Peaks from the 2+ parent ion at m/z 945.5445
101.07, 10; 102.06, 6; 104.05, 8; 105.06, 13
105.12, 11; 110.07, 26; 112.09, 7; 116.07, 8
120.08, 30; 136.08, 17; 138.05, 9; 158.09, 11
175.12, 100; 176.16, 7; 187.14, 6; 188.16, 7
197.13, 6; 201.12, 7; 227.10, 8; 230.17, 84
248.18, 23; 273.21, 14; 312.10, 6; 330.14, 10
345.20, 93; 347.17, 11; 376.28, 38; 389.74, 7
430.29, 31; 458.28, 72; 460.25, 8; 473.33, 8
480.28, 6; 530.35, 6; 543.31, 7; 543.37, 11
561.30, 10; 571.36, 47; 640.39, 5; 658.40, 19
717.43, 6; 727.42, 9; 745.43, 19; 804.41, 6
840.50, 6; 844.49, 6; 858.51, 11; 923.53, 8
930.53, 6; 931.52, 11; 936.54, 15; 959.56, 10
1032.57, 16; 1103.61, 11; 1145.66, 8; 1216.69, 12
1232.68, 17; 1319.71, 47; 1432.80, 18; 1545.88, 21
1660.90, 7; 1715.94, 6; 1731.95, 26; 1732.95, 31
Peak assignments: 175.12 [y1], 347.17 [y3], 460.25 [y4], 561.30 [y5], 844.49 [y8], 931.52 [y9], 1032.57 [y10], 1145.66 [y11], 1232.68 [y12], 1319.71 [y13], 1432.80 [y14], 1545.88 [y15], 345.20 [b1], 458.28 [b2], 571.36 [b3], 658.40 [b4], 745.43 [b5], 858.51 [b6], 959.56 [b7], 1103.61 [b9], 1216.69 [b10], 1715.94 [b15], 158.09 [y1-NH3], 330.14 [y3-NH3], 640.39 [b4-H2O], 727.42 [b5-H2O], 840.50 [b6-H2O], 430.29 [a2], 543.37 [a3], 717.43 [a5], 936.54 [p-H2O^2], 201.12 [int(IS)], 112.09 [immonium R-NH3], 230.17 [tag ion]
Peptide matches:
#1 [TMT6plex]-DLISSLTSGLLTIGDR (0.99)
Molecular formula: C79[13C]4H145N20[15N]O28
Calculated mass: 1889.0672 Da
Intensity explained: 68%
Backbone bonds with an ion: 14 of 15
Order taken from the database: G14-D15

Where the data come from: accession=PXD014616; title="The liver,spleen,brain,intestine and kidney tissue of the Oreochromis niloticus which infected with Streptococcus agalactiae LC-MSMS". The biological material was derived from Oreochromis niloticus niloticus. Recorded for this sample: fraction: 10. The digestion used trypsin. Mass spectrometer Q Exactive, fragmentation HCD.